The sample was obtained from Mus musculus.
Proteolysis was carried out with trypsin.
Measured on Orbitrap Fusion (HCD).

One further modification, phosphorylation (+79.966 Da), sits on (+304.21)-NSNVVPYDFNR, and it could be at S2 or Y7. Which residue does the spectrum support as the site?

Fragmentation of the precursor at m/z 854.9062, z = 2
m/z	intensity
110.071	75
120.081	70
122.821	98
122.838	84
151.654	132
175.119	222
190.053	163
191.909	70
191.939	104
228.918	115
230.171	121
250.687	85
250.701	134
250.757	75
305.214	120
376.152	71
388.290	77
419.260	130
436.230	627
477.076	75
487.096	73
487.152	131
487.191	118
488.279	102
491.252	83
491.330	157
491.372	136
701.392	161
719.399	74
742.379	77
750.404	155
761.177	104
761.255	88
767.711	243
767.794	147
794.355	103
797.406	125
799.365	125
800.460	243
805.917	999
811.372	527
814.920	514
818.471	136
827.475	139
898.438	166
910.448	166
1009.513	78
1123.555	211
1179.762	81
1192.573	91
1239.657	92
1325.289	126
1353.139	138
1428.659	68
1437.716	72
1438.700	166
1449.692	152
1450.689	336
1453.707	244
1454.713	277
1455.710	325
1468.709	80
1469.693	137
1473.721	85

Ion(s) y6 at 811.372, b5 at 898.438 and y9 at 1123.555: match for S2, no match for Y7. The modification is assigned to S2: (+304.21)-NS(+79.97)NVVPYDFNR.

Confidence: 0.99
Labelled peaks:
mz,ion
805.917,parent-H3PO4++
436.230,y3
811.372,y6
800.460,b5-H3PO4
175.119,y1
1123.555,y9
898.438,b5
910.448,y7
701.392,b4-H3PO4
419.260,b1
799.365,b4
305.214,whole tag
794.355,y6-NH3
488.279,b2-H3PO4
1192.573,y10-H3PO4
1009.513,y8
376.152,int(PYD)
120.081,imm. F